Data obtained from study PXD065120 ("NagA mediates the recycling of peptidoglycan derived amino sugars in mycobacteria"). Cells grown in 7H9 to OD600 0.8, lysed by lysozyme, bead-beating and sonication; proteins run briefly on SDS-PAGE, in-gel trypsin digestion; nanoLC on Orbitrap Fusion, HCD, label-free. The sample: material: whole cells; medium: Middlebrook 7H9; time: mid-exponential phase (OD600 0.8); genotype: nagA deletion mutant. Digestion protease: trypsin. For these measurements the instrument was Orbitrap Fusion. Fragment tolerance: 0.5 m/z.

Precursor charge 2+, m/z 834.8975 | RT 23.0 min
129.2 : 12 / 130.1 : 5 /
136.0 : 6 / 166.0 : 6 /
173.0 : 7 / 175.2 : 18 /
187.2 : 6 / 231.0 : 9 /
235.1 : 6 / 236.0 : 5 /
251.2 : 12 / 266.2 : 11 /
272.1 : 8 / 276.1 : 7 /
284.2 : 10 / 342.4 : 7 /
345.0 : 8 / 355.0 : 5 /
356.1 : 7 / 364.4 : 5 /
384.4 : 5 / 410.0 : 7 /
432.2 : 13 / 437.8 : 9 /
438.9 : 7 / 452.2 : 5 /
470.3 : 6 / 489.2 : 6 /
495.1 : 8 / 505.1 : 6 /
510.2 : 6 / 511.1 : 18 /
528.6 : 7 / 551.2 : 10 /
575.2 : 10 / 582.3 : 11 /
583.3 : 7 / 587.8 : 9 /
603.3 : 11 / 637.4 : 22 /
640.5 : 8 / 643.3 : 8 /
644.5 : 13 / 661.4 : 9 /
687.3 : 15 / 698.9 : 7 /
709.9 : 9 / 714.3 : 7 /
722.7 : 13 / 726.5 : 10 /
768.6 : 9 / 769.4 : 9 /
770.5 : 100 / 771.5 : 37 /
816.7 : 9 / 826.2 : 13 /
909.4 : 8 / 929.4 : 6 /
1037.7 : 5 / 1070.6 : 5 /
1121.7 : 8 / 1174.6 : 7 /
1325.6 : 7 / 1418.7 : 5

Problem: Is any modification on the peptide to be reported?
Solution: No, none.

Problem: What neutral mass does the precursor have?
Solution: Mass (neutral) 1667.780 Da, computed as (m/z − 1.00728) × 2.

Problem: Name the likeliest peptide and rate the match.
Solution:
#1 LHDEHGAGGPVEWHK (confidence 99%)

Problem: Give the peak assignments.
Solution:
129.2 → y1-H2O
251.2 → b2
266.2 → y2-H2O
284.2 → y2
437.8 → b9(2+)
452.2 → y3-H2O
470.3 → y3
495.1 → b4
582.3 → y4-NH3
587.8 → y11(2+)
661.4 → a6
709.9 → y13(2+)
826.2 → precursor-H2O(2+)
909.4 → y8
1037.7 → y10
1070.6 → b11
1174.6 → y11
1418.7 → y13

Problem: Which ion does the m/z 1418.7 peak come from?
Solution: You are looking at y13 at m/z 1418.7, which corresponds to the last 13 residues (DEHGAGGPVEWHK), charge 1+.

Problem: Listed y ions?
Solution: y2, y3, y8, y10, y11 and y13.